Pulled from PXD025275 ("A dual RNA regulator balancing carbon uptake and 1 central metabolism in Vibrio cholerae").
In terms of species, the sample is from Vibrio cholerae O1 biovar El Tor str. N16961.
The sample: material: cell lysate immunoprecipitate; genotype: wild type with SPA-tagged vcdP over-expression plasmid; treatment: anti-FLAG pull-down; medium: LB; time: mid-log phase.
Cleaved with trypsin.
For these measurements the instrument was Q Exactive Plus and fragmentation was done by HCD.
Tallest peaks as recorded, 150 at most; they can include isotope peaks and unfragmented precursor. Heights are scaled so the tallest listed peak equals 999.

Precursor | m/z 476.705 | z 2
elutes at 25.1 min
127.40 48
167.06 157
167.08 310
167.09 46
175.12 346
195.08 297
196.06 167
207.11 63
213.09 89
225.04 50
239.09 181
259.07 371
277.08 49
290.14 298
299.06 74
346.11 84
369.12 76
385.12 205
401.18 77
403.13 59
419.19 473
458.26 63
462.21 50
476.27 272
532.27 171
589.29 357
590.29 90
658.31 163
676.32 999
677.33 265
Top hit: EM(ox)SGLEDR (very strong)
Modified residues: oxidation on M2
Molecular formula: C36H61N11O17S
Monoisotopic mass: 951.3968 Da
Intensity explained: 65%
Bond coverage: 6 of 7
From protein: Adenylosuccinate synthetase (purA, Q9KNX8)
Position in protein: 83-90
Neutral mass: 951.395 Da
Order taken from the database: E1-M2
Peak identities: 175.12 (y1) | 290.14 (y2) | 419.19 (y3) | 532.27 (y4) | 589.29 (y5) | 676.32 (y6) | 277.08 (b2) | 401.18 (y3-H2O) | 658.31 (y6-H2O) | 213.09 (b2-CH4SO) | 259.07 (b2-H2O) | 346.11 (b3-H2O) | 403.13 (b4-H2O) | 590.29 (y5 13C) | 677.33 (y6 13C)